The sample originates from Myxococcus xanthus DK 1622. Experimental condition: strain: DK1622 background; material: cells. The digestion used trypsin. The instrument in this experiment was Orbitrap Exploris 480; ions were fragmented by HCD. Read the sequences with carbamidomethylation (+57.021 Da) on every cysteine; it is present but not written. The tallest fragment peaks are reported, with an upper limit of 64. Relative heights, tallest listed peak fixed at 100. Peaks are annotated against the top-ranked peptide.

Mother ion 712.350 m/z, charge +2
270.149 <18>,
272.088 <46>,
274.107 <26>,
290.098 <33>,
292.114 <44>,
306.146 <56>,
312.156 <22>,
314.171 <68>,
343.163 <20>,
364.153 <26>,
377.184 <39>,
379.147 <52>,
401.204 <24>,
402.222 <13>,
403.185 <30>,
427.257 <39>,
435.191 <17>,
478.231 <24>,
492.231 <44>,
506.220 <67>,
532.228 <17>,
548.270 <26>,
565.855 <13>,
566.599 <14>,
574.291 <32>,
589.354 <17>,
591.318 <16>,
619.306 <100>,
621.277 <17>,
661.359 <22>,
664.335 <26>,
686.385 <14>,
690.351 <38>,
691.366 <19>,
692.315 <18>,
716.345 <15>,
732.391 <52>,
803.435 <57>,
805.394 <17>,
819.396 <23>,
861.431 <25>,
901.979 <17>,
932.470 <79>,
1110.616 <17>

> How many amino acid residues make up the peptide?
Number of residues: 14.

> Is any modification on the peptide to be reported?
None to report.

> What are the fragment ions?
- y(3) +SDA, 292.114
- y(4) +S, 379.147
- y(5) +L, 492.231
- y(6) +E, 621.277
- y(7) +A, 692.315
- y(8) +L, 805.394
- b(3) +AAY, 306.146
- b(4) +A, 377.184
- b(5) +E, 506.220
- b(6) +I, 619.306
- b(7) +L, 732.391
- b(8) +A, 803.435
- b(9) +E, 932.470
- y(3)-H2O, 274.107
- a(5), 478.231
- a(6), 591.318
- int SSD-H2O, 272.088
- int SSD, 290.098
- int AEI, 314.171
- int YAE, 364.153
- int AELS, 401.204
- int LSSD, 403.185
- int AEIL, 427.257
- int AYAE, 435.191

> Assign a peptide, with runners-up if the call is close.
* AAYAEILAELSSDA [99%]

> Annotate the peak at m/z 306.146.
m/z 306.146 is labelled b(3), which refers to the first 3 residues (AAY), charge 1+.